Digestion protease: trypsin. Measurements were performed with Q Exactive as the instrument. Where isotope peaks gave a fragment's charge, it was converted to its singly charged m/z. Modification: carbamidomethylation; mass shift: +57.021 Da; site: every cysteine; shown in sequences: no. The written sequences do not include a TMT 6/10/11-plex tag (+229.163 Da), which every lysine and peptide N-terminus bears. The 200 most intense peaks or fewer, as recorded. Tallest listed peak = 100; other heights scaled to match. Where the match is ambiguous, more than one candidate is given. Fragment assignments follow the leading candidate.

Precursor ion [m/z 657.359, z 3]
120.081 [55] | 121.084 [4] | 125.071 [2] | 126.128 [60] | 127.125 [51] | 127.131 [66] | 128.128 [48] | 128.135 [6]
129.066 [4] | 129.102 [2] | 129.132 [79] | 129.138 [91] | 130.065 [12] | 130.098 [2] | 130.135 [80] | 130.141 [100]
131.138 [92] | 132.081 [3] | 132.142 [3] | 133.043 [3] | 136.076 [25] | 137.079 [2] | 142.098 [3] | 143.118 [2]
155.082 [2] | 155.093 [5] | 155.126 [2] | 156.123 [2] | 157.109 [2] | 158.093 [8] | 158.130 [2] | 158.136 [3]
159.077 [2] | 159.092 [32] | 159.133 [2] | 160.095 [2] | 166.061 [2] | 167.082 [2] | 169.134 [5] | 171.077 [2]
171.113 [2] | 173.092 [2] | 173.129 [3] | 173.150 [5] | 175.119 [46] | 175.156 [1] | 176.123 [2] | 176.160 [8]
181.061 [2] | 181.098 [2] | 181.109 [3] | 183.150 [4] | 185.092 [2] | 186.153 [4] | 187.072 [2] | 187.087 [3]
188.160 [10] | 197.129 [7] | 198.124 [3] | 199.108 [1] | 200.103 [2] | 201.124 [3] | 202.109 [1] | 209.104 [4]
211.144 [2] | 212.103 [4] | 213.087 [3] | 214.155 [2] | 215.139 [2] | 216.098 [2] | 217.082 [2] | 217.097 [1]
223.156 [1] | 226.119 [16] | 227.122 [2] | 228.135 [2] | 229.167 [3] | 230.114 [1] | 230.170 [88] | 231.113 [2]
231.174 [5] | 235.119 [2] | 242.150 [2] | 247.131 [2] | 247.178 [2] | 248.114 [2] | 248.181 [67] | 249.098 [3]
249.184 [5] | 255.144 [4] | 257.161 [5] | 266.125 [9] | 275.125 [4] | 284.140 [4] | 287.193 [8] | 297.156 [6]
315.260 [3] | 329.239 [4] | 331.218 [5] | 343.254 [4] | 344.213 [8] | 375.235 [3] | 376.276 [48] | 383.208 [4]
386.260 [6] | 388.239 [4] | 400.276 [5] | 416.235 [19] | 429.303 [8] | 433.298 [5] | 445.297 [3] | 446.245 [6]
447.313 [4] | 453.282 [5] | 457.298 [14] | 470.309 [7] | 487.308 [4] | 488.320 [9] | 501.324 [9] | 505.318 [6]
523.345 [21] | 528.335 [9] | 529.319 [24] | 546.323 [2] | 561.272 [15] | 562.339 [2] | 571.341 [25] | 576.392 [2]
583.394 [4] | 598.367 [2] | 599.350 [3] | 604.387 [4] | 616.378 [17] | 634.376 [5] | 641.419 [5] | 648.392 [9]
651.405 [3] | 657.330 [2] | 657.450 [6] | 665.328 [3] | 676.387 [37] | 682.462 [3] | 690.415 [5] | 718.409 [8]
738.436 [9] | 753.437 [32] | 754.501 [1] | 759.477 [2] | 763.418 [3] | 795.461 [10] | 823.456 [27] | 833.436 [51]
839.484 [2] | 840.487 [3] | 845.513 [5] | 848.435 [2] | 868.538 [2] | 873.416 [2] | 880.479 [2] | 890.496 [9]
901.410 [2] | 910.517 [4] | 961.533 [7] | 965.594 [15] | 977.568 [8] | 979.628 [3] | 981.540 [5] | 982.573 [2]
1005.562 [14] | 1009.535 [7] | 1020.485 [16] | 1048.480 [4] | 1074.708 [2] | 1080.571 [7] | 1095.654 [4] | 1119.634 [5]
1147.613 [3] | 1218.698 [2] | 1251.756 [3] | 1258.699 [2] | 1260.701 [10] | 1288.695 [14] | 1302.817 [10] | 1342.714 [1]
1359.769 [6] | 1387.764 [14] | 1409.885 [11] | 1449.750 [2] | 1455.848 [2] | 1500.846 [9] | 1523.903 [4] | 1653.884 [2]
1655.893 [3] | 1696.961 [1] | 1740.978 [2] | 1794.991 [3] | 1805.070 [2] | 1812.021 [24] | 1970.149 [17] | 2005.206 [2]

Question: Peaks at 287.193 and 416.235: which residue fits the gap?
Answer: The spacing of 129.042 matches glutamate (E), whose residue mass is 129.043.

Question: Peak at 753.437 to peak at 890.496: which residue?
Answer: The difference is 137.059, which corresponds to histidine (H), residue mass 137.059.

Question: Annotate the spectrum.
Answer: y1 = 175.119, y3 = 375.235, y4 = 488.320, y5 = 616.378, y6 = 753.437, y7 = 890.496, y8 = 961.533, y9 = 1147.613, b1 = 287.193, b2 = 416.235, b3 = 529.319, b4 = 676.387, b5 = 823.456, b6 = 1009.535, b7 = 1080.571, y1-H2O = 157.109, y1-NH3 = 158.093, y2-NH3 = 257.161, y4-H2O = 470.309, y5-H2O = 598.367, y5-NH3 = 599.350, y13-H2O++ = 833.436, a2 = 388.239, a3 = 501.324, a4 = 648.392, a5 = 795.461, a6 = 981.540, Imm-F = 120.081, Imm-W = 159.092, intact tag = 230.170, reporter ion = 126.128, reporter ion = 127.125, reporter ion = 127.131, reporter ion = 128.128, reporter ion = 128.135, reporter ion = 129.132, reporter ion = 129.138, reporter ion = 130.135, reporter ion = 130.141, reporter ion = 131.138, Imm-F iso1 = 121.084, reporter ion iso1 = 132.142, Imm-W iso1 = 160.095, y1 iso1 = 176.123, intact tag iso1 = 231.174

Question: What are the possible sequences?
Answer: GELFFWAHHQLTVR [confident, 99%]

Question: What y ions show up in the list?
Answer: y1, y3, y4, y5, y6, y7, y8 and y9.